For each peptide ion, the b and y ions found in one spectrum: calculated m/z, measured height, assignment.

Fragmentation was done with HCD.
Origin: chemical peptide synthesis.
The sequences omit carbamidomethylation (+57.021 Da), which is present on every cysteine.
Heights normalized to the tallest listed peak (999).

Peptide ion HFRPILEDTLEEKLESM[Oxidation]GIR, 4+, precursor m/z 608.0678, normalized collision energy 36
555.291,"999" b9^2+
504.767,"608" b8^2+
708.334,"535" y6
821.419,"414" y7
676.354,"411" b11^2+
579.292,"320" y5
175.119,"299" y1
1008.526,"240" b8
611.833,"208" b10^2+
382.732,"185" b6^2+
1109.574,"175" b9
574.646,"173" b14^3+
447.253,"172" b7^2+
651.373,"160" b5
345.224,"155" y3
893.499,"143" b7
740.875,"135" b12^2+
285.135,"118" b2
764.457,"69" b6
1351.700,"58" b11
492.260,"50" y4
326.190,"49" b5^2+
1222.658,"45" b10
441.236,"40" b3
617.660,"39" b15^3+
711.369,"39" y12^2+
475.260,"38" y8^2+
660.845,"37" y11^2+

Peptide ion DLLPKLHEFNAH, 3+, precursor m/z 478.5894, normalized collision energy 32
546.783,"999" y9^2+
229.118,"474" b2
156.077,"473" y1
603.325,"229" y10^2+
754.327,"182" y6
498.257,"155" y8^2+
867.411,"147" y7
617.268,"130" y5
488.225,"111" y4
227.114,"84" y2
434.209,"80" y7^2+
377.667,"67" y6^2+
341.157,"47" y3
604.327,"40" b10^2+
995.506,"38" y8
342.202,"21" b3
1092.558,"11" y9
409.250,"9" b7^2+
473.771,"9" b8^2+
680.434,"6" b6
659.867,"4" y11^2+

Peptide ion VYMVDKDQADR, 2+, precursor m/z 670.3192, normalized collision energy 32
263.139,"999" b2
847.390,"885" y7
539.253,"752" y9^2+
1077.499,"725" y9
946.459,"662" y8
620.785,"562" y10^2+
732.363,"397" y6
604.269,"333" y5
489.242,"323" y4
394.180,"319" b3
175.119,"314" y1
473.733,"235" y8^2+
424.199,"110" y7^2+
1240.563,"68" y10
366.685,"61" y6^2+
851.397,"57" b7
361.183,"47" y3
608.275,"29" b5
290.146,"29" y2
1165.519,"25" b10
493.248,"18" b4

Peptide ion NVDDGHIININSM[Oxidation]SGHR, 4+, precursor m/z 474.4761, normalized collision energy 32
456.231,"999" y4
690.299,"477" y6
175.119,"342" y1
804.342,"339" y7
369.199,"334" y3
345.653,"262" y6^2+
603.267,"241" y5
214.119,"213" b2
402.674,"210" y7^2+
561.262,"139" y15^3+
516.238,"123" y9^2+
459.217,"116" y8^2+
312.178,"103" y2
572.780,"100" y10^2+
302.137,"99" y5^2+
864.421,"77" b8
228.619,"72" y4^2+
522.920,"69" y14^3+
978.464,"55" b9
432.714,"49" b8^2+
917.426,"46" y8
1031.469,"37" y9
156.593,"33" y2^2+
484.577,"32" y13^3+
546.278,"30" b10^2+
629.322,"25" y11^2+
638.253,"22" b6
1144.553,"22" y10
185.103,"18" y3^2+

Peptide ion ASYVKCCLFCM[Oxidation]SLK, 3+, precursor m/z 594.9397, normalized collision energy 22
812.871,"999" y12^2+
731.340,"638" y11^2+
801.363,"604" y6
654.295,"439" y5
159.076,"438" b2
681.805,"428" y10^2+
856.387,"321" y13^2+
401.185,"171" y6^2+
869.364,"147" b7
322.140,"112" b3
982.448,"107" b8
435.186,"97" b7^2+
147.113,"92" y1
491.728,"61" b8^2+
494.264,"56" y4
914.447,"53" y7
709.334,"42" b6
617.758,"37" y9^2+
347.229,"36" y3
327.651,"35" y5^2+
1234.509,"31" y9
565.262,"29" b9^2+
537.743,"25" y8^2+
457.727,"19" y7^2+
260.197,"15" y2
1074.478,"15" y8
1129.517,"8" b9
818.853,"7" b13^2+

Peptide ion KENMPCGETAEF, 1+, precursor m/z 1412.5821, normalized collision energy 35
910.361,"999" y8
946.376,"219" b8
503.228,"182" b4
1247.503,"158" b11
760.312,"112" b6
1118.460,"112" b10
1047.423,"94" b9
817.333,"72" b7
1041.402,"70" y9
600.281,"58" b5
813.308,"53" y7
258.145,"52" b2
372.188,"48" b3
653.278,"30" y6

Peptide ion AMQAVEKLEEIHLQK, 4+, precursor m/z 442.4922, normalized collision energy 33
147.113,"999" y1
525.314,"499" y4
896.484,"383" y7
388.255,"350" y3
569.335,"321" y9^2+
1009.568,"261" y8
275.171,"253" y2
767.441,"249" y6
203.085,"239" b2
683.390,"216" y11^2+
319.703,"195" y5^2+
263.161,"178" y4^2+
718.909,"164" y12^2+
638.398,"153" y5
633.856,"135" y10^2+
331.143,"120" b3
455.929,"104" y11^3+
479.608,"87" y12^3+
505.287,"85" y8^2+
522.295,"75" y13^3+

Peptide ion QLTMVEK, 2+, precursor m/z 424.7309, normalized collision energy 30
147.113,"999" y1
607.312,"915" y5
375.224,"753" y3
276.155,"552" y2
506.264,"545" y4
304.160,"111" y5^2+
720.396,"99" y6
242.150,"49" b2
343.198,"35" b3

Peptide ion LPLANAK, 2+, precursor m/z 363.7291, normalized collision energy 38
516.314,"999" y5
403.230,"774" y4
147.113,"703" y1
211.144,"389" b2
307.187,"359" y6^2+
332.193,"355" y3
613.367,"301" y6
218.150,"296" y2

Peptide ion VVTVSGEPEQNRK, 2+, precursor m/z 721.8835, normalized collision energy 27
622.815,"999" y11^2+
1044.507,"828" y9
771.411,"819" y6
957.475,"457" y8
1244.623,"368" y11
300.192,"284" b3
199.144,"265" b2
672.349,"246" y12^2+
672.356,"246" b7
1143.575,"206" y10
572.291,"203" y10^2+
522.757,"175" y9^2+
900.453,"86" y7
545.315,"70" y4
399.260,"67" b4
486.292,"61" b5
417.257,"40" y3
479.241,"34" y8^2+
386.209,"28" y6^2+
1026.510,"24" b10
303.214,"23" y2
674.358,"22" y5
1296.654,"17" b12
147.113,"16" y1

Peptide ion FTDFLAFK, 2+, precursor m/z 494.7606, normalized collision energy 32
740.398,"999" y6
841.445,"614" y7
294.181,"320" y2
625.371,"312" y5
365.218,"279" y3
249.123,"238" b2
478.302,"207" y4
147.113,"170" y1
364.150,"46" b3

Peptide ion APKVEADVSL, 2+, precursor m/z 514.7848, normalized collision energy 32
219.134,"999" y2
711.367,"881" b7
132.102,"524" y1
810.436,"520" b8
396.261,"184" b4
897.468,"147" b9
525.303,"131" b5
356.187,"122" b7^2+
596.340,"114" b6
297.192,"91" b3
169.097,"70" b2
449.237,"40" b9^2+
860.472,"21" y8
318.202,"15" y3
405.721,"13" b8^2+
957.525,"12" y9